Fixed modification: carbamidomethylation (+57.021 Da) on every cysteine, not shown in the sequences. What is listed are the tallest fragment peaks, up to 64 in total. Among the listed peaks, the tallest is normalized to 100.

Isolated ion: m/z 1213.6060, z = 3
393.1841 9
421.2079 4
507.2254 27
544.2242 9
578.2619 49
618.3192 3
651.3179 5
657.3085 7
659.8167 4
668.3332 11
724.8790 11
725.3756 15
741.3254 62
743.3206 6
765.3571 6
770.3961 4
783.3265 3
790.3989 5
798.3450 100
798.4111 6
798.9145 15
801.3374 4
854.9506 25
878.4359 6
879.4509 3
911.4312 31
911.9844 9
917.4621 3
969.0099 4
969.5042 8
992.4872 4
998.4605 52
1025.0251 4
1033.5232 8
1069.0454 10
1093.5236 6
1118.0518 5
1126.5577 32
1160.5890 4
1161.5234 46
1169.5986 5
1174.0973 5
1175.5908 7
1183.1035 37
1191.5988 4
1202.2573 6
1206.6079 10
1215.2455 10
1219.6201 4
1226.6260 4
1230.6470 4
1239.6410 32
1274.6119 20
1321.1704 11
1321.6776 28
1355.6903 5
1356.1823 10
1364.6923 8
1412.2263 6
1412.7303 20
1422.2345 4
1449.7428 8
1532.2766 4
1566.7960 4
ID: DHTSPLNLNTLELFILDEADILYSLGYANDMK
Confidence in the match: 99%
PTMs: none
Molecular formula: C163H252N38O54S
Backbone bonds with an ion: 23 of 31
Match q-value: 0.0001
Order not shown by the fragments: D1-L6, L16-D17, D30-K32
Peak labels: 393.1841 y3, 421.2079 int. YSLG, 507.2254 y4, 578.2619 y5, 651.3179 b6, 659.8167 b12-NH3^2, 668.3332 b12^2, 724.8790 b13^2, 725.3756 b13^2 isotope, 741.3254 y6, 765.3571 b7, 798.3450 y7, 798.4111 b14^2, 854.9506 b15^2, 878.4359 b8, 911.4312 y8, 969.0099 b17^2, 969.5042 b17^2 isotope, 992.4872 b9, 998.4605 y9, 1025.0251 b18-NH3^2, 1033.5232 b18^2, 1069.0454 b19^2, 1093.5236 b10, 1118.0518 b20-NH3^2, 1126.5577 b20^2, 1161.5234 y10, 1174.0973 b21-H2O^2, 1183.1035 b21^2, 1206.6079 b11, 1230.6470 b22-H2O^2, 1239.6410 b22^2, 1274.6119 y11, 1321.1704 b23^2, 1321.6776 b23^2 isotope, 1355.6903 b24-H2O^2, 1356.1823 b24-NH3^2, 1364.6923 b24^2, 1412.2263 b25-H2O^2, 1412.7303 b25-NH3^2, 1449.7428 b26^2, 1566.7960 b28^2

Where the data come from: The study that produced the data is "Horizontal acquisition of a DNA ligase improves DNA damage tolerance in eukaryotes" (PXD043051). Biological source: Adineta vaga. Recorded for this sample: material: whole animal soluble protein extract. Proteins were cut into peptides with trypsin. Run on timsTOF Pro.